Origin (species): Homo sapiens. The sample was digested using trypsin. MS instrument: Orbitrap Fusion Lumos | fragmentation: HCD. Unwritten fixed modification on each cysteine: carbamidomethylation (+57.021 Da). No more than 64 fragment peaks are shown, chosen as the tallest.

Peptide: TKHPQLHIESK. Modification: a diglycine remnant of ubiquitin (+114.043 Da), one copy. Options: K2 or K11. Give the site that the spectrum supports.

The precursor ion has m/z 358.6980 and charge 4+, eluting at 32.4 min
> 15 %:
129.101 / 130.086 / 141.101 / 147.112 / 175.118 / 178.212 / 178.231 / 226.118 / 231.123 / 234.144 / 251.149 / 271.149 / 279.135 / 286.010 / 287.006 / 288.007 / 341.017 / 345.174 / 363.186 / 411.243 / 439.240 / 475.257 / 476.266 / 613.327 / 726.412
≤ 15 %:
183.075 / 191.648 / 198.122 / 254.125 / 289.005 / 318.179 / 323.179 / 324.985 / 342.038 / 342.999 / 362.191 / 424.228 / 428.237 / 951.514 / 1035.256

K2 is the site: TK(gg)HPQLHIESK. K2, not K11, is consistent with y2 at 234.144, y4 at 476.266 and y5 at 613.327.

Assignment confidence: 0.99
Annotated peaks:
129.10,y1-H2O
130.09,y1-NH3
147.11,y1
234.14,y2
345.17,y3-H2O
363.19,y3
476.27,y4
613.33,y5
726.41,y6
951.51,y8